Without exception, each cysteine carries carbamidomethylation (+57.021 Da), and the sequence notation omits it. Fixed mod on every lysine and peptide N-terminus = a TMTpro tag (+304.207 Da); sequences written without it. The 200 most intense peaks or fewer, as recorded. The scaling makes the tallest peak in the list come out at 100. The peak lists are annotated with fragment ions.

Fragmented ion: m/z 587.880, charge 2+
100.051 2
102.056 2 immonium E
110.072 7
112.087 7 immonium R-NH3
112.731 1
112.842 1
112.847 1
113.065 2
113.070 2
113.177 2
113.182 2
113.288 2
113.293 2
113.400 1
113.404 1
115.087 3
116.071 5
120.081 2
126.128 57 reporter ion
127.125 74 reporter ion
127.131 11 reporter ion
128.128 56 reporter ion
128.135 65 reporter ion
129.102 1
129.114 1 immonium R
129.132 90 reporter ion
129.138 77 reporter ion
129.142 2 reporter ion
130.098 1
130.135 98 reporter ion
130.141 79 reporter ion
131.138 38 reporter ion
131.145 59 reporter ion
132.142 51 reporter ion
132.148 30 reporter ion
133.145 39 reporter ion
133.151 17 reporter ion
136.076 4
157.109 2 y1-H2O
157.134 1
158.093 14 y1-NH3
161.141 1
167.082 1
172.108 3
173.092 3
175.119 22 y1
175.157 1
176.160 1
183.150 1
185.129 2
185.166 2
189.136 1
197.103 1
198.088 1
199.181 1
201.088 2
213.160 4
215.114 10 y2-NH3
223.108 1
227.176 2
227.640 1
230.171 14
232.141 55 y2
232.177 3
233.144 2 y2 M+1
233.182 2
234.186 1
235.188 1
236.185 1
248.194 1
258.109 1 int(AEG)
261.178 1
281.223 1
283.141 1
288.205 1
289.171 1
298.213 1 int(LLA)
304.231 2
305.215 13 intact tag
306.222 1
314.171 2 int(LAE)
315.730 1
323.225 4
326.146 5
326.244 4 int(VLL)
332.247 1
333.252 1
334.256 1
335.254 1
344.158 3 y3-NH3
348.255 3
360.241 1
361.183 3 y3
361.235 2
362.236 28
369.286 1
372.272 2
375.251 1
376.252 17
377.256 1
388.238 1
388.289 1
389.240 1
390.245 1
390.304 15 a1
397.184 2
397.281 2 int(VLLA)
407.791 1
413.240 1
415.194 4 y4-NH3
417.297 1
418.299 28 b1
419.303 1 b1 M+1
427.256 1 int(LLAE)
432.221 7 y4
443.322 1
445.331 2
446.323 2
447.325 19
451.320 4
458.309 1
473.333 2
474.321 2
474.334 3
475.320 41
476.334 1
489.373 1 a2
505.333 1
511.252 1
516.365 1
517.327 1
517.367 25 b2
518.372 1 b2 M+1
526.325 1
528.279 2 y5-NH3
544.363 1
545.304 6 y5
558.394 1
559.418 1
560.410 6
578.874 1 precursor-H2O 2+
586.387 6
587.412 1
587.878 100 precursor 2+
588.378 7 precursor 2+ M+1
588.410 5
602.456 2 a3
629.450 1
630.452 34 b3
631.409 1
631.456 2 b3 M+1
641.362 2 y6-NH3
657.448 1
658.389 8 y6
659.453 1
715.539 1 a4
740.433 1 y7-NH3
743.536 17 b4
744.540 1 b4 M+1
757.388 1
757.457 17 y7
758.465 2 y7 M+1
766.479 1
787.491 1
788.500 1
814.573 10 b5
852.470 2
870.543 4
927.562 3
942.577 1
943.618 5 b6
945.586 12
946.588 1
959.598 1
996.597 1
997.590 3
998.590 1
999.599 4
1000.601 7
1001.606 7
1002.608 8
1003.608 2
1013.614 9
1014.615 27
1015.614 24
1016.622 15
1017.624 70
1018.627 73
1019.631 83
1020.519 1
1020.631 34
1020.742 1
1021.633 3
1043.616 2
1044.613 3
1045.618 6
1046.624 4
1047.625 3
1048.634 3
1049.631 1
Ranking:
* IVLLAEGR - high
Formula: C47[13C]7H96N12[15N]2O14
Calculated monoisotopic mass: 1173.7406 Da
Matched intensity: 65%
Bonds covered: 7 of 7

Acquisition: Sample details: organism: Homo sapiens; influenza A virus; strain: A549; material: cells; fraction: F14. The digesting enzyme was trypsin. Fragmentation: HCD.